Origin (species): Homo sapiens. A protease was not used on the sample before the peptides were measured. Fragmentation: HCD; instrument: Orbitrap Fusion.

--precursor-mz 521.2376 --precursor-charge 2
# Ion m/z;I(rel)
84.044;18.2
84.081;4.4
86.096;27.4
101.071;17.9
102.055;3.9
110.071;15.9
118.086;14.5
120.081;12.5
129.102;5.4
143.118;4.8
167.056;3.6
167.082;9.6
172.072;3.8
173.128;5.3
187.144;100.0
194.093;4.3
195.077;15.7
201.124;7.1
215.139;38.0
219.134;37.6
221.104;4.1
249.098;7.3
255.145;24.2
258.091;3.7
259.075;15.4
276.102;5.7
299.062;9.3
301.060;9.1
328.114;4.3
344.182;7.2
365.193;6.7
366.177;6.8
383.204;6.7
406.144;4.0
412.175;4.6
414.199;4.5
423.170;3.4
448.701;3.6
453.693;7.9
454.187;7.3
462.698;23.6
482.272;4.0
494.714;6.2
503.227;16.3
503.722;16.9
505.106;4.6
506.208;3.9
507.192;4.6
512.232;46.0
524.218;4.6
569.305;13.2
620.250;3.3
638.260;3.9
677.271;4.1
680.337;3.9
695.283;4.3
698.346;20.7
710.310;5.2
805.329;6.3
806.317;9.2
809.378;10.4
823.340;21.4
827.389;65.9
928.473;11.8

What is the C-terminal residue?
The residue is valine (V).

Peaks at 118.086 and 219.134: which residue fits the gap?
Here the gap is 101.048, a match for threonine (T) with its residue mass of 101.048.

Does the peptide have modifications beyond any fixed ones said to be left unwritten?
Yes. Present: oxidation on M2.

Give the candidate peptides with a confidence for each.
QM[Oxidation]FTNGQTV
Confidence: secure, 99%
Alternatives: -

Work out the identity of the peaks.
84.044 is immonium Q-NH3, 101.071 is a1, 118.086 is y1, 120.081 is immonium F, 201.124 is y2-H2O, 219.134 is y2, 258.091 is b2-H2O, 259.075 is b2-NH3, 276.102 is b2, 406.144 is b3-NH3, 423.170 is b3, 506.208 is b4-H2O, 507.192 is b4-NH3, 512.232 is parent-H2O++, 524.218 is b4, 620.250 is b5-H2O, 638.260 is b5, 677.271 is b6-H2O, 695.283 is b6, 805.329 is b7-H2O, 806.317 is b7-NH3, 823.340 is b7
Likely also present: TLEESVQHV (2+, m/z 521.26): 215.139 is b2, 255.145 is y2, 344.182 is b3, 383.204 is y3, 482.272 is y4, 569.305 is y5, 698.346 is y6, 827.389 is y7